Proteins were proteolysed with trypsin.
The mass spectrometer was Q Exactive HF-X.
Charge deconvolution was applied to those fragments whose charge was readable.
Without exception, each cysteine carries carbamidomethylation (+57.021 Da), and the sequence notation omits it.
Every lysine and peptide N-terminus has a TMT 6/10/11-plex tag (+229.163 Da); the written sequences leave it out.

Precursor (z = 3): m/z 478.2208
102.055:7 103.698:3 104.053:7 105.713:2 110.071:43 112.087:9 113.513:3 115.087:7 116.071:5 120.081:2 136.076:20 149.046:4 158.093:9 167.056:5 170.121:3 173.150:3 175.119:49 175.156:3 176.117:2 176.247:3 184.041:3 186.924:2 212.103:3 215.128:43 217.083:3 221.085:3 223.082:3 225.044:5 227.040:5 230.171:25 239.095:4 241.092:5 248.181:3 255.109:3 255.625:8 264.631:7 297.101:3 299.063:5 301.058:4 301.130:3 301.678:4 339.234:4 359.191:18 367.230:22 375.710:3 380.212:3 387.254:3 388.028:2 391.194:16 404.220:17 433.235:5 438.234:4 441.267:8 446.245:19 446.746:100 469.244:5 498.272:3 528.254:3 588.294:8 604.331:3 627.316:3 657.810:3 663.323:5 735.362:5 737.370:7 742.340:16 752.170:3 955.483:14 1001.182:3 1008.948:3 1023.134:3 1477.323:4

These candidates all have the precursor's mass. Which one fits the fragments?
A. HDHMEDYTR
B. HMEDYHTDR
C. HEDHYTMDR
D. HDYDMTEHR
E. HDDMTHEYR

The answer is B. Series b and y, matched ions: 2 for A, 8 for B, 2 for C, 2 for D and 2 for E.

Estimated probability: 99%
Annotated peaks: {"imm E": 102.06, "imm M": 104.05, "imm H": 110.07, "imm R-17": 112.09, "imm Y": 136.08, "y1-17": 158.09, "y1": 175.12, "tag ion": 230.17, "y4-18^2+": 255.63, "y4^2+": 264.63, "a1": 339.23, "b1": 367.23, "y3": 391.19, "b2": 498.27, "y4": 528.25, "b3": 627.32, "b4": 742.34}